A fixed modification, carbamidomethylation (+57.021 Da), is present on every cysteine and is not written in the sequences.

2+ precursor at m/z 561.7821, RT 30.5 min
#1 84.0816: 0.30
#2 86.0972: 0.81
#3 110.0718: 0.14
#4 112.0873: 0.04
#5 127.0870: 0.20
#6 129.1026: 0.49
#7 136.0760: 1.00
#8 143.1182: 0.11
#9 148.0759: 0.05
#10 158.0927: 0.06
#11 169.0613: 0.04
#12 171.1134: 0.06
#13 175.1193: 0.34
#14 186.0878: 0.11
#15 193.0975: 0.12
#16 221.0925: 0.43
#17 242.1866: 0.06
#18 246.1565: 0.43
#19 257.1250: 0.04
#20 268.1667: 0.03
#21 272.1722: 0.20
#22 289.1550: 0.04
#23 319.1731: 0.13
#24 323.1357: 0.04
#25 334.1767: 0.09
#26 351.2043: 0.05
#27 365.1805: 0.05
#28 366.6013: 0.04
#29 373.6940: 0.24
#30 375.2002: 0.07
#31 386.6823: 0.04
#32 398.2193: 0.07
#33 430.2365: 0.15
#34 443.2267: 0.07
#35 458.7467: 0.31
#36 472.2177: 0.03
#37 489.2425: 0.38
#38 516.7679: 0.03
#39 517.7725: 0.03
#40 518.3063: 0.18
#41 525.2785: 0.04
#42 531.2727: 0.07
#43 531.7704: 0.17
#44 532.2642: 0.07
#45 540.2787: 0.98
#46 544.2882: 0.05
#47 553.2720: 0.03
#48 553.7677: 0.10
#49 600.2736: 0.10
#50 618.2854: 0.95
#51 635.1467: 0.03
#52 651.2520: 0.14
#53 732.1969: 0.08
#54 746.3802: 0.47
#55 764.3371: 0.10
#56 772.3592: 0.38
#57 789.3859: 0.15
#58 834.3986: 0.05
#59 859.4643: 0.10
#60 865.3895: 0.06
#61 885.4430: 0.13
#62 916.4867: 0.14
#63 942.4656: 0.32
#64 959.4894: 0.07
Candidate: no confident match
Neutral mass: 1121.550 Da

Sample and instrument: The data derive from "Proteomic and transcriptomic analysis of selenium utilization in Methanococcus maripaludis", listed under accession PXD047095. The sample under study is from Methanococcus maripaludis. Experimental condition: strain: JJ (DSM 2067); genome: CP026606; material: cells; medium: McSe medium. Proteins were digested with trypsin. Fragmentation was carried out by HCD, with Q Exactive as the instrument.